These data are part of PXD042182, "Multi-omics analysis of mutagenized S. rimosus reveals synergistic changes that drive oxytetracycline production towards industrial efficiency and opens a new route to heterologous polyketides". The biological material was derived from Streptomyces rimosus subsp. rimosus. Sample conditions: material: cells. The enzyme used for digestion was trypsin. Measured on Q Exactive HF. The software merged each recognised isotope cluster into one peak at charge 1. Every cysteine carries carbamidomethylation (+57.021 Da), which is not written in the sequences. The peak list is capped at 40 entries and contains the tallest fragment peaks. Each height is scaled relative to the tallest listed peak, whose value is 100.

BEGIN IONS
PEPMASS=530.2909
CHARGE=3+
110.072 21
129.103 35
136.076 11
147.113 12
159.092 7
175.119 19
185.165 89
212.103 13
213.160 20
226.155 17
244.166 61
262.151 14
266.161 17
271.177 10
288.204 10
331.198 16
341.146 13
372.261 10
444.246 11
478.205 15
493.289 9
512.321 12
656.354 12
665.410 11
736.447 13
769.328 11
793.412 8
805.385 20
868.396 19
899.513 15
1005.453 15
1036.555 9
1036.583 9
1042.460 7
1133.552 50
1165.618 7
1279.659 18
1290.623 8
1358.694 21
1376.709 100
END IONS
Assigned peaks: y(1) at 147.11, y(2) at 244.17, y(3) at 372.26, y(6) at 665.41, y(7) at 736.45, y(8) at 899.51, y(10) at 1165.62, y(11) at 1279.66, y(12) at 1376.71, b(2) at 213.16, y(1)-H2O at 129.10, y(2)-H2O at 226.16, y(12)-H2O at 1358.69, a(2) at 185.17, internal-PN at 212.10, internal-HK at 266.16, internal-PNE at 341.15, internal-PNEH at 478.21, immonium H at 110.07, immonium Y at 136.08
Possible identities:
#1 LVPNEHYAGVHKPK	secure, 99%
Monoisotopic mass: 1587.8522 Da; Intensity explained: 65%; Cleavages seen: 9 of 13; Source protein: Oligopeptide-binding protein OppA (oppA2, A0ABY3YZP0); Organism: Streptomyces rimosus; Residues the ladder does not order: L1-V2, E5-H6, G9-H11